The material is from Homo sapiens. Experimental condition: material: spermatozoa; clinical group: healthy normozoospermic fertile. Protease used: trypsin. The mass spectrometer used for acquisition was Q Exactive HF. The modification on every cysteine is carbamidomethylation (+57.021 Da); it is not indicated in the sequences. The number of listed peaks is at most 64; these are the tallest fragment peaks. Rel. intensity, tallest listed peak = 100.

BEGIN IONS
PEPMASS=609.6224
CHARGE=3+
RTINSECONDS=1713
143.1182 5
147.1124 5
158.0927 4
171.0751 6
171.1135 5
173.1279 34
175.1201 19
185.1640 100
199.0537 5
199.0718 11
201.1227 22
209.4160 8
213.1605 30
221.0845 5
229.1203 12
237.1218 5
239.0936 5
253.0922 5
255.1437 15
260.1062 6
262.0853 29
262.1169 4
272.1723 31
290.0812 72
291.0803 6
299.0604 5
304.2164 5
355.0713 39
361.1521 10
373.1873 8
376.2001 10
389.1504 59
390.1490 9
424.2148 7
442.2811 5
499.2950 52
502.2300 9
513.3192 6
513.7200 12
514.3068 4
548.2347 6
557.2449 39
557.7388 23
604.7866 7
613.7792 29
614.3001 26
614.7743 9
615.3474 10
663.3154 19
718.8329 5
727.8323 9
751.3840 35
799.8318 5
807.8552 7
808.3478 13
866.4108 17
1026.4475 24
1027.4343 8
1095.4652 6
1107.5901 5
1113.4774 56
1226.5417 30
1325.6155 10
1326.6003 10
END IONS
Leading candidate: IVCEVLSCDHN(deam)GGLPR, 98%
Formula: C75H123N23O26S2
Monoisotopic mass: 1825.8451 Da
Mass error: +0.1 ppm
Share of listed intensity explained: 78%
Protein: Ropporin-1B (ROPN1B, Q9BZX4)
Location: 140-155
Species: Homo sapiens
Neutral mass: 1825.845 Da
Stretches of unproven order: I1-V2, H10-N11, G13-L14
Matched peaks: GL-28 internal (143.12) | y1-17 (158.09) | GL internal (171.11) | LS-28 internal (173.13) | y1 (175.12) | a2 (185.16) | LS internal (201.12) | b2 (213.16) | EV internal (229.12) | DH internal (253.09) | y2-17 (255.14) | VC internal (260.11) | CE-28 internal (262.09) | y2 (272.17) | CE internal (290.08) | LSC internal (361.15) | b3 (373.19) | y7(2+) (376.20) | VCE internal (389.15) | y4 (442.28) | y5 (499.30) | b4 (502.23) | y9(2+) (513.72) | y10-18(2+) (548.23) | y10(2+) (557.24) | y11-18(2+) (604.79) | y11(2+) (613.78) | y12(2+) (663.32) | y13-18(2+) (718.83) | y13(2+) (727.83) | y7 (751.38) | y14(2+) (807.86) | y8 (866.41) | y9 (1026.45) | y10-18 (1095.47) | y10 (1113.48) | y11 (1226.54) | y12 (1325.62)